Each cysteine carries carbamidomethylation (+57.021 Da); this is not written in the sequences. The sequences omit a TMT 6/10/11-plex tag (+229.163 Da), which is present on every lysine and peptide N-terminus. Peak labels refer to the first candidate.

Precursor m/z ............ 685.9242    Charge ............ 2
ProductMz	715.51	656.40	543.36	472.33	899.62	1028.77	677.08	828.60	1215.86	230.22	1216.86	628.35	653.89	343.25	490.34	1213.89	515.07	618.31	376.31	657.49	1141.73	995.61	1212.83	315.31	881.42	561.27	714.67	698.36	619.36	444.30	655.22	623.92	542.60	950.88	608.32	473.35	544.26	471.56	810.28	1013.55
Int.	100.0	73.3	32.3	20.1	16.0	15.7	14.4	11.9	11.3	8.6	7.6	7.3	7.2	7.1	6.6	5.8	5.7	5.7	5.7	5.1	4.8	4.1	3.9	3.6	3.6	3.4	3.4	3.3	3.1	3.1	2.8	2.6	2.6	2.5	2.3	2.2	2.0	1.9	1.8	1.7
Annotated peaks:
  315.31 a1
  343.25 b1
  376.31 y1
  444.30 a2
  472.33 b2
  490.34 y2
  515.07 y8^2+
  543.36 b3
  561.27 y3
  618.31 y4
  656.40 b4
  657.49 b4 13C
  677.08 precursor-18^2+
  698.36 y5-17
  715.51 y5
  828.60 y6
  899.62 y7
  995.61 b8
  1028.77 y8
Best match: LEALPGANK
Estimated confidence: 0.99
Other candidates: none
Molecular formula: C56[13C]8H109N13[15N]2O17; Explained intensity: 79%; Cleavages seen: 8 of 8; Protein's organism: Paratrimastix pyriformis; Order not shown by the fragments: none

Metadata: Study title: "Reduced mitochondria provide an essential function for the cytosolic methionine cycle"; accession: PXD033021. The sample originates from Paratrimastix pyriformis. Sample details: material: cells; tmt channels: differential centrifugation subcellular fractions (LOPIT). Cleaved with trypsin. Acquisition details: instrument Orbitrap Fusion, fragmentation CID. MS2 resolution: low (0.5 m/z tolerance).